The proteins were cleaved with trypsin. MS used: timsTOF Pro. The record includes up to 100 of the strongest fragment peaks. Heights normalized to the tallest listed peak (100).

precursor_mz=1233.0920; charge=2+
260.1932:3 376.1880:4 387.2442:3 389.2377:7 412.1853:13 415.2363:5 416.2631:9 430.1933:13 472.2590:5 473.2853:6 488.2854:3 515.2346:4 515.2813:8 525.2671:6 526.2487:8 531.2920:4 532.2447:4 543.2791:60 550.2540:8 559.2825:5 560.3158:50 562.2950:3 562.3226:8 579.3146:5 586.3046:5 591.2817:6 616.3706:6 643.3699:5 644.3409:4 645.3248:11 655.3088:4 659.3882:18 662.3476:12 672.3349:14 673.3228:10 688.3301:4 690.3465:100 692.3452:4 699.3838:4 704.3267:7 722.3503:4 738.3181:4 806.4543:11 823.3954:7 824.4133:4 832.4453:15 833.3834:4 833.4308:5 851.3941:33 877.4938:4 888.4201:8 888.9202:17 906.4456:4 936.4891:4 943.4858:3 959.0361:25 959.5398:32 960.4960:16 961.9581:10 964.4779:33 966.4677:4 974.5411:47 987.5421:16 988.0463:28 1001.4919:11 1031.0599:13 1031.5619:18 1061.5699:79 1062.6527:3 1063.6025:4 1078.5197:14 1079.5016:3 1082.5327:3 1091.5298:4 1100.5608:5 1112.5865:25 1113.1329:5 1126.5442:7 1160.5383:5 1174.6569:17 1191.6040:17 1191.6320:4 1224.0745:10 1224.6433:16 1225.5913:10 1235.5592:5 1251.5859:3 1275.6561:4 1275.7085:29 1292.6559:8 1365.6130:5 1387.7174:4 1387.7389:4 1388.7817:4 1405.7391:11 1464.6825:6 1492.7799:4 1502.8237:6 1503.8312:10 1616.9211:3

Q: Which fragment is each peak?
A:
260.1932 → y2
389.2377 → y3
412.1853 → b4-H2O
430.1933 → b4
515.2813 → a5
525.2671 → b5-H2O
526.2487 → b5-NH3
543.2791 → b5
616.3706 → y5
662.3476 → a6
672.3349 → b6-H2O
673.3228 → b6-NH3
690.3465 → b6
832.4453 → y7
888.4201 → y15++
888.9202 → y15++ M+1
943.4858 → y8-NH3
960.4960 → y8
961.9581 → y16++
1001.4919 → b9
1082.5327 → y18++
1091.5298 → y9
1100.5608 → b10
1224.0745 → precursor-H2O++
1251.5859 → y10
1365.6130 → y11
1464.6825 → y12

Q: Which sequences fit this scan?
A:
* DVSQLFPDVVNC[Carbamidomethyl]MQTDNLELK - 99%

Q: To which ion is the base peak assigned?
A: The peak at m/z 690.3465 is assigned to b6, which represents the first 6 residues (DVSQLF), charge 1+.